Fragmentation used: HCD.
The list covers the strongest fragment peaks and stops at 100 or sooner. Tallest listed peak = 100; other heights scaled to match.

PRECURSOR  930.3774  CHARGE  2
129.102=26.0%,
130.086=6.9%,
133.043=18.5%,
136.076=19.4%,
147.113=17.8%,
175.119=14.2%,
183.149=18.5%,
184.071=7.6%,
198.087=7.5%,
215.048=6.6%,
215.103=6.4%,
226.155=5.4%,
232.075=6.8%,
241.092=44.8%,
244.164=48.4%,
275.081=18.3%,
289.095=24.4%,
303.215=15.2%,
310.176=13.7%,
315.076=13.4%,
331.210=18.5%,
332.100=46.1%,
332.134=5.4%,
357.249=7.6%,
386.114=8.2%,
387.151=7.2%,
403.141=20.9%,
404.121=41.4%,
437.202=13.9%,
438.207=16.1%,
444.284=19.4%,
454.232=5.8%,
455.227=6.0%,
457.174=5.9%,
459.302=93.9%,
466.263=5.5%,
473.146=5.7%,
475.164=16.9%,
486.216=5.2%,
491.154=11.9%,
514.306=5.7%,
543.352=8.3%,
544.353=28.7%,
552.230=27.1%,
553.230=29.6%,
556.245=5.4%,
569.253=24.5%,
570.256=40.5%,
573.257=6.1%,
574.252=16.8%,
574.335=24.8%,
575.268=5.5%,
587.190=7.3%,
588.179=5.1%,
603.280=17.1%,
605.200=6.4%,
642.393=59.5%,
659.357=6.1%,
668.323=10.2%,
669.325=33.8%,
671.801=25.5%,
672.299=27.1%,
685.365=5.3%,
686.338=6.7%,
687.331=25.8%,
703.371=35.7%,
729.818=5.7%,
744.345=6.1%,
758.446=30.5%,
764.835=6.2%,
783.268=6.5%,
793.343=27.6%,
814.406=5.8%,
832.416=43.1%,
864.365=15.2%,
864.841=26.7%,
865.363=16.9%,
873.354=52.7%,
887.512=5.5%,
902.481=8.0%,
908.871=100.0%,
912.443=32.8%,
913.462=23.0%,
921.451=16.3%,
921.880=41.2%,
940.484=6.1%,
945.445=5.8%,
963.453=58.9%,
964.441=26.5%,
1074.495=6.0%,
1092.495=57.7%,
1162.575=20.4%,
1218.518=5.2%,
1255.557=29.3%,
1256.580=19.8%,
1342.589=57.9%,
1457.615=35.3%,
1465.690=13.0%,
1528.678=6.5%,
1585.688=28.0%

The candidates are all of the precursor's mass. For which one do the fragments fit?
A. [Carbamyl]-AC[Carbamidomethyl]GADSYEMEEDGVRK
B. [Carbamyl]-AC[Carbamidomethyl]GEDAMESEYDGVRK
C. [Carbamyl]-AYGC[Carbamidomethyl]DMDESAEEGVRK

A, namely [Carbamyl]-AC[Carbamidomethyl]GADSYEMEEDGVRK.

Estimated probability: 0.99
Marked peaks: y1-H2O = 129.10, y1-NH3 = 130.09, imm. C(cam) = 133.04, imm. Y = 136.08, y1 = 147.11, b2 = 275.08, int C[Carbamidomethyl]GA = 289.10, y2 = 303.22, b3 = 332.10, b4 = 403.14, int C[Carbamidomethyl]GAD = 404.12, y4 = 459.30, y5 = 574.34, b6-H2O = 587.19, b6 = 605.20, y11^2 = 671.80, y11^2 isotope = 672.30, y6-H2O = 685.37, y6-NH3 = 686.34, y6 = 703.37, y13^2 = 764.84, y14^2 = 793.34, y7-H2O = 814.41, y7 = 832.42, y15-H2O^2 = 864.37, y15-NH3^2 = 864.84, y15^2 = 873.35, p-NH3^2 = 921.88, y8-H2O = 945.45, y8 = 963.45, y9-H2O = 1074.50, y9 = 1092.50, y10 = 1255.56, y11 = 1342.59, y12 = 1457.62, y13 = 1528.68, y14 = 1585.69